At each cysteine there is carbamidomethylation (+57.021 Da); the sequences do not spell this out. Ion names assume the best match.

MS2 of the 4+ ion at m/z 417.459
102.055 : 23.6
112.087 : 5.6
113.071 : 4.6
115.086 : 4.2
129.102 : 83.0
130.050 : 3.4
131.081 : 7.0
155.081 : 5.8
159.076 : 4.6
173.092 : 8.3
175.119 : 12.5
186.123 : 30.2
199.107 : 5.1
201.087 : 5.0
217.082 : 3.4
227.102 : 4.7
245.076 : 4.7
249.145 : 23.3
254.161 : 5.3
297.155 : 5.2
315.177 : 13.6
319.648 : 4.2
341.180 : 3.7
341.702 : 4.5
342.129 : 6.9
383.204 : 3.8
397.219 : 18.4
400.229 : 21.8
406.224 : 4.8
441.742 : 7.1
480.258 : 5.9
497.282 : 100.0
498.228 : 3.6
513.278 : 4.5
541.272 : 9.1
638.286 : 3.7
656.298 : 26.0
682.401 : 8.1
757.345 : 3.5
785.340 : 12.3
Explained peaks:
  497.282 y4+
  186.123 int. GK
  656.298 b6+
  102.055 E immonium
  249.145 y4++
  400.229 y3+
  397.219 y7-H2O++
  315.177 b3+
  175.119 y1+
  785.340 b7+
  541.272 b5+
  173.092 int. EA-CO
  682.401 y6+
  441.742 y8++
  131.081 a2+
  342.129 int. PED
  480.258 y4-NH3+
  112.087 R-NH3 immonium
  254.161 int. RP
  199.107 int. PE-CO
  201.087 int. EA
  406.224 y7++
  245.076 int. ED
  227.102 int. PE
  159.076 b2+
  341.702 y6++
  513.278 a5+
  319.648 b6-H2O++
  383.204 y3-NH3+
  638.286 b6-H2O+
  498.228 int. RPED
  757.345 a7+
  217.082 int. ED-CO
Possible identities:
1. GTRPEDEAEGKPPQR | high
Modifications: none
Molecular formula: C68H111N23O26
Monoisotopic mass: 1665.8071 Da
Species: Homo sapiens
Neutral mass: 1665.807 Da
Order not shown by the fragments: G1-T2, P4-E5, G10-K11, P13-Q14

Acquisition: The sample material stems from Homo sapiens. Conditions of this sample: run type: fraction series; strain: HCCLM3; material: cells; health: hepatocellular carcinoma; method: Q Exactive, data-dependent LC-MS/MS. Peptides were fragmented with HCD.